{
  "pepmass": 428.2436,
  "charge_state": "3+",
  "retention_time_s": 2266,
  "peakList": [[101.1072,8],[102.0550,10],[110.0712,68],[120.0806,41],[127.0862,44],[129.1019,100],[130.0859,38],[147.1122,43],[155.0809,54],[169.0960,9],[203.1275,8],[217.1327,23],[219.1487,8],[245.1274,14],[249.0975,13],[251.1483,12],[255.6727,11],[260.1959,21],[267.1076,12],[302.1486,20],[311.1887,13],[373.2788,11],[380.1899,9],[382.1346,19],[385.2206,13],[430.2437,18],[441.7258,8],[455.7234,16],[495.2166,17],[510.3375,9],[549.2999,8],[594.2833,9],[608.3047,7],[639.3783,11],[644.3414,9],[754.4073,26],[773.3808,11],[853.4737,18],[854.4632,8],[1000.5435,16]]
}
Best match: KGPFVDEHLLK, probability 99%
Error: +0.7 ppm | Explained intensity: 93% | Cleavages seen: 9 of 10 | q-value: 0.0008
Peak identities: 147.11 (y1) | 260.20 (y2) | 373.28 (y3) | 510.34 (y4) | 255.67 (y4^2+) | 639.38 (y5) | 754.41 (y6) | 853.47 (y7) | 1000.54 (y8) | 549.30 (y9^2+) | 430.24 (b4) | 644.34 (b6) | 773.38 (b7) | 455.72 (b8^2+) | 129.10 (y1-18) | 130.09 (y1-17) | 311.19 (y5-18^2+) | 169.10 (b2-17) | 101.11 (a1) | 127.09 (internal GP-28) | 155.08 (internal GP) | 217.13 (internal PF-28) | 245.13 (internal PF) | 249.10 (internal EH-18) | 251.15 (internal HL) | 267.11 (internal EH) | 302.15 (internal GPF) | 380.19 (internal EHL) | 382.13 (internal DEH) | 495.22 (internal DEHL) | 102.06 (E immonium) | 110.07 (H immonium) | 120.08 (F immonium)

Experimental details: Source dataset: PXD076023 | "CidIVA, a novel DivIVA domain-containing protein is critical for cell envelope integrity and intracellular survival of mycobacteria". Recorded for this sample: organism: Mycobacterium smegmatis; material: cell lysate immunoprecipitate; treatment: anti-FLAG pull-down; time: 12 h growth. The sample was digested using trypsin. Data were collected with HCD fragmentation on orbitrap.